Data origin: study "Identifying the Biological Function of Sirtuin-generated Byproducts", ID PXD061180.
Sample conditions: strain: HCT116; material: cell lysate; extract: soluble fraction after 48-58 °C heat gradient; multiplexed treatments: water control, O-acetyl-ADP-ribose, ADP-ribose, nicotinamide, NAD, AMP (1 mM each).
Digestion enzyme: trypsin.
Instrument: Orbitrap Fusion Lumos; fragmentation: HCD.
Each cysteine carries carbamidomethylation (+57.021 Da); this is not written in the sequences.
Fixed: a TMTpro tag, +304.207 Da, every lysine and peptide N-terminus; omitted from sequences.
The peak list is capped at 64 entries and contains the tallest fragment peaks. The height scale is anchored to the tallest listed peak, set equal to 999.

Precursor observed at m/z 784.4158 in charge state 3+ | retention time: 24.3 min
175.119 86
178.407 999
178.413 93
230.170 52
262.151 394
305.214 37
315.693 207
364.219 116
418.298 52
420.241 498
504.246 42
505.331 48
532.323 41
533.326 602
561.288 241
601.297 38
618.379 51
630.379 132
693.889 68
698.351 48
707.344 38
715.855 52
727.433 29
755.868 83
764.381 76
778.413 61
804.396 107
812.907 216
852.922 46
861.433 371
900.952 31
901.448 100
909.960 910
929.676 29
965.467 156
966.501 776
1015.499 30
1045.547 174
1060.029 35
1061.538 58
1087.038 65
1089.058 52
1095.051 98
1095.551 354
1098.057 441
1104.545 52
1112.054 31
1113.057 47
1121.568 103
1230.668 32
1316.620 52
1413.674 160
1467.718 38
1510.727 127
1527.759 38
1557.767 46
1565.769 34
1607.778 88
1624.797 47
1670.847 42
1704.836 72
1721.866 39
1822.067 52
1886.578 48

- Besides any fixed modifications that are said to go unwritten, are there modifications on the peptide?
  Nope.

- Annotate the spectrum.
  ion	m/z
y1	175.119
y2	262.151
y9	965.467
y10	1121.568
y10++	561.288
y13++	715.855
y14	1527.759
y14++	764.381
y15	1624.797
y15++	812.907
y16	1721.866
y16++	861.433
y17++	909.960
y18++	966.501
b1	420.241
b2	533.326
b3	630.379
b4	727.433
b9	1230.668
b10++	693.889
b17++	1045.547
b18++	1089.058
y6-NH3	601.297
y10-NH3	1104.545
y12-NH3	1316.620
y13-NH3	1413.674
y13-NH3++	707.344
y14-NH3	1510.727
y14-NH3++	755.868
y15-NH3	1607.778
y15-NH3++	804.396
y16-NH3	1704.836
y16-NH3++	852.922
y17-H2O++	900.952
y17-NH3++	901.448
a2	505.331
precursor-H2O+++	778.413
int(PPPPD)	504.246
whole tag	305.214

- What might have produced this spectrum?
  DLPPPPPPDRPYSVGAESR
Certainty: firm, 99%
Alternatives: none in contention

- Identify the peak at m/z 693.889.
  m/z 693.889 is b10++: the first 10 residues (DLPPPPPPDR), charge 2+.

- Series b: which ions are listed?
  b1, b2, b3, b4, b9, b10, b17 and b18.